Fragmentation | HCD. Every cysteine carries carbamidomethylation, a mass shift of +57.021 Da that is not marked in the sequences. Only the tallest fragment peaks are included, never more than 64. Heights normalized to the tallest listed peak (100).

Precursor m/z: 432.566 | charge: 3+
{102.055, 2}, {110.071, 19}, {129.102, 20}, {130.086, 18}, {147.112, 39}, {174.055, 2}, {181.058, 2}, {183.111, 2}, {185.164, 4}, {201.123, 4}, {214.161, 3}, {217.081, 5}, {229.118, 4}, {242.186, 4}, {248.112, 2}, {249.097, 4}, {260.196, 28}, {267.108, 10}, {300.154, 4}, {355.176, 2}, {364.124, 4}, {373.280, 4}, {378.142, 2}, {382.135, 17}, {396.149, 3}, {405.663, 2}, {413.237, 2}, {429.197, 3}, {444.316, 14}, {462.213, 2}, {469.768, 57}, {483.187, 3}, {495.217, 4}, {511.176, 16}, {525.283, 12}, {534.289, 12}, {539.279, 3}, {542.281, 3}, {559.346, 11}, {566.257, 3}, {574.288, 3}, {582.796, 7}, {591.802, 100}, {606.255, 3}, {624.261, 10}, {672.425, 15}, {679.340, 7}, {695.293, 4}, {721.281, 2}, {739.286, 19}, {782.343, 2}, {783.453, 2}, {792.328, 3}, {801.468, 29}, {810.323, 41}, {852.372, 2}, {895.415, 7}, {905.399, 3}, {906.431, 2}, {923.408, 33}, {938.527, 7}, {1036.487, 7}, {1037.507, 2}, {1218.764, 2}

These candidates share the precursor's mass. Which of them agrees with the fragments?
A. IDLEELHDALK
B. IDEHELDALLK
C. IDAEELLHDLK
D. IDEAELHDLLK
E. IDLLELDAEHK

Choice B (IDEHELDALLK).

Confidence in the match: high, 99%
Identified fragments:
y1	147.112
y2	260.196
y3	373.280
y4	444.316
y5	559.346
y6	672.425
y7	801.468
y8	938.527
y8++	469.768
y9++	534.289
y10++	591.802
b2	229.118
b4	495.217
b4++	248.112
b5	624.261
b7	852.372
b8	923.408
b8++	462.213
b9	1036.487
y1-H2O	129.102
y1-NH3	130.086
y2-H2O	242.186
y7-H2O	783.453
y9-H2O++	525.283
y10-H2O++	582.796
b5-H2O	606.255
b8-H2O	905.399
a2	201.123
a8	895.415
EH-H2O internal	249.097
EH internal	267.108
LDA internal	300.154
DEH-H2O internal	364.124
EHE-H2O internal	378.142
DEH internal	382.135
EHE internal	396.149
LDAL internal	413.237
ELDA internal	429.197
DEHE internal	511.176
immonium E	102.055
immonium H	110.071